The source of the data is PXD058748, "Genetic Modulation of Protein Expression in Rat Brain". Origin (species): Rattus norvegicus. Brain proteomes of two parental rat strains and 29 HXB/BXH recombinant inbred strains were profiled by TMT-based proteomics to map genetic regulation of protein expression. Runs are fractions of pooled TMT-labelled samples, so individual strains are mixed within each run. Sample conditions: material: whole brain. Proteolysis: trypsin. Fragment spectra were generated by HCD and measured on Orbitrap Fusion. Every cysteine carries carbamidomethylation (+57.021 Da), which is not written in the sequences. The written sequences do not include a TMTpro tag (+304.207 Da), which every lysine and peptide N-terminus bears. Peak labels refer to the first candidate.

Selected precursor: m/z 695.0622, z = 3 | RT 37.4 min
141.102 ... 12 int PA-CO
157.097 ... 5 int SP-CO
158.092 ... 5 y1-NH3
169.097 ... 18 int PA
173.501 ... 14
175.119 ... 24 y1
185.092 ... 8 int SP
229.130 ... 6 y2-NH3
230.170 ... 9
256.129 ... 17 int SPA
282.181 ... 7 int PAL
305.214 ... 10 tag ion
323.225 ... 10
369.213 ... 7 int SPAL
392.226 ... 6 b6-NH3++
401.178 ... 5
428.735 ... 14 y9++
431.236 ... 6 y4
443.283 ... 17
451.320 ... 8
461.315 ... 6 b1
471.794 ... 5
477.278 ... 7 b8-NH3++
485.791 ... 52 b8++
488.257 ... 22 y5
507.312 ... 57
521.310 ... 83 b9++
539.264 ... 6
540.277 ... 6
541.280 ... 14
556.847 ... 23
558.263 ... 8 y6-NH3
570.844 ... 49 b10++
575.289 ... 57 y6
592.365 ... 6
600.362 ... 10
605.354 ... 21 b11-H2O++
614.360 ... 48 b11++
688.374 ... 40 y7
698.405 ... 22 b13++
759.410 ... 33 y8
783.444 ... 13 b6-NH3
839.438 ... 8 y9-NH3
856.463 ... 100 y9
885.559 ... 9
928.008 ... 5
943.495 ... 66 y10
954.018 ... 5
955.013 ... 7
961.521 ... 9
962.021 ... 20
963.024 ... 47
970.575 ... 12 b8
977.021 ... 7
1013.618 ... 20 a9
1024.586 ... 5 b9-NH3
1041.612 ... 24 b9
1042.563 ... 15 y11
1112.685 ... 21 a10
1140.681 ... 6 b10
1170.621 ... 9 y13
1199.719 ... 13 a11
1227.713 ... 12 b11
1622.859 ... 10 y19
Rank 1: RPAGGGLGAVSPALSGGQAR
Confidence in the match: confident, 99%
Mods: only the fixed ones
Elemental formula: C82[13C]7H152N28[15N]2O27
Error: +1.4 ppm
Backbone bonds with an ion: 12 of 19
Species: Rattus norvegicus
Neutral mass: 2082.165 Da